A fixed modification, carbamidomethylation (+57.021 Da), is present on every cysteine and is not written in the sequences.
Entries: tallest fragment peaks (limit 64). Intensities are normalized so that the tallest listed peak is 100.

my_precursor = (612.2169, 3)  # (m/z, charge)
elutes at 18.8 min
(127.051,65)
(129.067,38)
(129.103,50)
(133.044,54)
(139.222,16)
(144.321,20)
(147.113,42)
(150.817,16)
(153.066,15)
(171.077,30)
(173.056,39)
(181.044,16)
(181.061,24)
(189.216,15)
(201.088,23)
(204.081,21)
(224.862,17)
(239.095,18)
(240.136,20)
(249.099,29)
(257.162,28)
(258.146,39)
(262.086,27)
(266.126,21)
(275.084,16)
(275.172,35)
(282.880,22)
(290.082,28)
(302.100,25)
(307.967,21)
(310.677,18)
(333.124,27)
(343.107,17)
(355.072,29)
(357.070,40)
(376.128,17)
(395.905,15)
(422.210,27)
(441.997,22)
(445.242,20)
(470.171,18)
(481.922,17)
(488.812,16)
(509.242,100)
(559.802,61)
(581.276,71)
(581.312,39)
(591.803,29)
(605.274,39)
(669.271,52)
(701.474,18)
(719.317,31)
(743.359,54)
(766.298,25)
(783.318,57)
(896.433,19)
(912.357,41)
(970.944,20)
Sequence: GDECTCAEENCSM(ox)QK
Confidence: confident
Mods: oxidation on M13
Theoretical neutral mass: 1833.6274 Da
Intensity explained: 40%
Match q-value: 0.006
Measured neutral mass: 1833.629 Da
Peak identities: y(4) at 509.242, y(6) at 783.318, C(cam) immonium at 133.044, y(5) at 669.271, y(1)-H2O at 129.103, y(1) at 147.113, y(7) at 912.357, y(5)-CH4SO at 605.274, b(2) at 173.056, y(2)-NH3 at 258.146, y(2) at 275.172, y(6)-CH4SO at 719.317, y(2)-H2O at 257.162, internal-TCA at 333.124, y(3) at 422.210, b(3) at 302.100, y(4)-CH4SO at 445.242

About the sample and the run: Sample from Sparus aurata. Experimental condition: material: skin mucus; treatment: hypoxia. Enzymatic digestion was performed using trypsin. The instrument was Q Exactive.